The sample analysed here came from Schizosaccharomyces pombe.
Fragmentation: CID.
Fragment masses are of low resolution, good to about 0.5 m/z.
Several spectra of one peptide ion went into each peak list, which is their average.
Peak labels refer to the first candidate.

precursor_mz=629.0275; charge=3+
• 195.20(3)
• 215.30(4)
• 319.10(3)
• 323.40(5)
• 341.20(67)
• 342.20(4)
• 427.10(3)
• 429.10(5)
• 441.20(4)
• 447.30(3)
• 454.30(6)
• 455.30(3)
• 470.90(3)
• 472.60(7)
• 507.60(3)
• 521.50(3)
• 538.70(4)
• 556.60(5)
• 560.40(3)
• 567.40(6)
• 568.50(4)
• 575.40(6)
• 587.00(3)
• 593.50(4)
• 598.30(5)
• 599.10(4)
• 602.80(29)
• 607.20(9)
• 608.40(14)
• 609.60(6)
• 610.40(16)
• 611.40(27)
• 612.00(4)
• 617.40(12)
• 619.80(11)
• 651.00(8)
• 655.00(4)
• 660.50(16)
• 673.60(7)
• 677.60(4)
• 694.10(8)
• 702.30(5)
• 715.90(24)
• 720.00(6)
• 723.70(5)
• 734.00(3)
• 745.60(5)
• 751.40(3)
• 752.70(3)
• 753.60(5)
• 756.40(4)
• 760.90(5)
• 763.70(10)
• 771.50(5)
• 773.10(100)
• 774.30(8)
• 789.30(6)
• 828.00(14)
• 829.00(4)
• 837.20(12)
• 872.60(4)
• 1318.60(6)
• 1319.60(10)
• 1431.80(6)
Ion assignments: 341.20 -> y3 +PPK, 454.30 -> y4 +L, 567.40 -> y5 +I, 441.20 -> y8++ +ENA, 607.20 -> y11++ +TET, 720.00 -> y13++ +LL, 837.20 -> y15++ +SF, 447.30 -> b4, 560.40 -> b5 +L, 1318.60 -> b12, 1431.80 -> b13 +I, 773.10 -> b14++ +L, 828.00 -> y15-H2O++, 195.20 -> b2-H2O, 756.40 -> b7-H2O
Match: LVSFLLTETENAILPPK 99%
Modified residues: none | Calculated monoisotopic mass: 1884.0608 Da | Bond coverage: 8 of 16 | From protein: eIF-2-alpha kinase activator gcn1 (gcn1, Q10105) | Organism: Schizosaccharomyces pombe | Residues whose order the peaks leave open: L1-V2, S3-F4, T7-T9, E10-A12, P15-K17